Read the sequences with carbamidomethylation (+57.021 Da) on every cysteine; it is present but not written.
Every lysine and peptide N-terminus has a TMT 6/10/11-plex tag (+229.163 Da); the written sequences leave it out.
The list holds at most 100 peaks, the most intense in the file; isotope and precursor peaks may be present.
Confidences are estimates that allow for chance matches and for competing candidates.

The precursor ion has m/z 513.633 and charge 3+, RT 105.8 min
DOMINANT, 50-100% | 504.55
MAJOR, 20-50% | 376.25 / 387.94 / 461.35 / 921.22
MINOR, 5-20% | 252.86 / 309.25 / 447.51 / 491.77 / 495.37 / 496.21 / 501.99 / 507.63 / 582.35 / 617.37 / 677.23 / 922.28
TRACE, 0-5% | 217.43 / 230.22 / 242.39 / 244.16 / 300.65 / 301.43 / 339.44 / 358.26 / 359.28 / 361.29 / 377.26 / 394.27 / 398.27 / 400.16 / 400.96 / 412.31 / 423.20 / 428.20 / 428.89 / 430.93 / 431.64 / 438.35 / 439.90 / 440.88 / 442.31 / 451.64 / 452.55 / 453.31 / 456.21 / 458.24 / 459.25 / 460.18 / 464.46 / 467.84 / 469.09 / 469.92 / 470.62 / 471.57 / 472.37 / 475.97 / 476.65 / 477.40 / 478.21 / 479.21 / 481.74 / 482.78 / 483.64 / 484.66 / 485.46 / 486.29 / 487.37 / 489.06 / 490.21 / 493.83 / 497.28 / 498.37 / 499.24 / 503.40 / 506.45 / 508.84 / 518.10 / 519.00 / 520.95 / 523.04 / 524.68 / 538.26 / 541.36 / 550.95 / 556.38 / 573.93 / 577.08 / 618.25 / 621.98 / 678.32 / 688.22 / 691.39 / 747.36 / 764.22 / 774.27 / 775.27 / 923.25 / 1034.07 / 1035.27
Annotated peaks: 376.25 = y1 +K, 774.27 = y4 +REL, 387.94 = y4++, 582.35 = b7++, 461.35 = y5++ or b5++, 921.22 = b5 or y5, 507.63 = parent-H2O+++, 377.26 = y1 13C, 775.27 = y4 13C
Hits:
1. CEVFRELK: tentative
2. AFNDPFIQK as its M+1 isotope: doubtful
Different peptides fit this precursor.
Measured neutral mass: 1537.877 Da

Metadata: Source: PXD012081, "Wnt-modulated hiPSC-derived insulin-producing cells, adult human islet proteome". This one is from Homo sapiens. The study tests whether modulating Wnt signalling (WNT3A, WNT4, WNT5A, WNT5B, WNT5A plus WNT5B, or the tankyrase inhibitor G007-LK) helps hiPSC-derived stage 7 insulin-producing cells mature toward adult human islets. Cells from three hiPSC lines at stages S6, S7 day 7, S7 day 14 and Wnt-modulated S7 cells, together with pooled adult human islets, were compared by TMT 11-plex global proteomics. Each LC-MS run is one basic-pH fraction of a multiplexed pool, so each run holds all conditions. The sample: run type: fraction series; material: hiPSC-derived pancreatic endocrine cells and adult pancreatic islets (mixed in TMT pool); extract: basic pH reversed-phase peptide fraction. Enzyme: trypsin. The fragmentation method was CID, and the measurements were made on Orbitrap Fusion. Fragment tolerance: 0.5 m/z.